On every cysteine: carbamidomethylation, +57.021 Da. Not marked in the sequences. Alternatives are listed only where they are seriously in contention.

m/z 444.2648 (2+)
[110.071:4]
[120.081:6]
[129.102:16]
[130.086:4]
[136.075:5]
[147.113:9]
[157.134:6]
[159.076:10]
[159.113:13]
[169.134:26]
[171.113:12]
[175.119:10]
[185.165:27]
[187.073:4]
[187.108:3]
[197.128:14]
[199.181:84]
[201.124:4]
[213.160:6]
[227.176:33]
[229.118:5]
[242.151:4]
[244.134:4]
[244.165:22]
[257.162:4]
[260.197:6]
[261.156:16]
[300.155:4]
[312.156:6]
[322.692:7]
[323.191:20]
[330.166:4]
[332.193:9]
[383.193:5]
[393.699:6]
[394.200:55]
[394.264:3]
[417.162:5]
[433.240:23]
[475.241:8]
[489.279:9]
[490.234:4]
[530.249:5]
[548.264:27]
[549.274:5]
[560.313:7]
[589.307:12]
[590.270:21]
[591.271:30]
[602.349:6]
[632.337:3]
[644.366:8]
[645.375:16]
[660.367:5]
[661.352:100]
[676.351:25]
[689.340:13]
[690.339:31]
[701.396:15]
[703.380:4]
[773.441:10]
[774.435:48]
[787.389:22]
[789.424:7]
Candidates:
  ILLDTANK (99%)
Elemental formula: C39H70N10O13
Monoisotopic mass: 886.5124 Da
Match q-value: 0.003
Organism: Mus musculus
Observed mass: 886.515 Da
Peptide ends: one end was not made by the enzyme
Matched peaks: y1 at 147.113, y2 at 261.156, y3 at 332.193, y4 at 433.240, y5 at 548.264, y6 at 661.352, y7 at 774.435, b2 at 227.176, y1-H2O at 129.102, y1-NH3 at 130.086, a2 at 199.181, internal LDT-H2O at 312.156, internal LDT at 330.166

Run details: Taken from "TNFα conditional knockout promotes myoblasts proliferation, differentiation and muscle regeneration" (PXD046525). Organism of origin: Mus musculus. Conditions of this sample: material: primary myoblasts; genotype: floxed control (Tnf flox); time: 2 days differentiation; extract: cytoplasmic protein fraction. Proteolysis: trypsin. How were the spectra acquired? On Orbitrap Exploris 480, using HCD.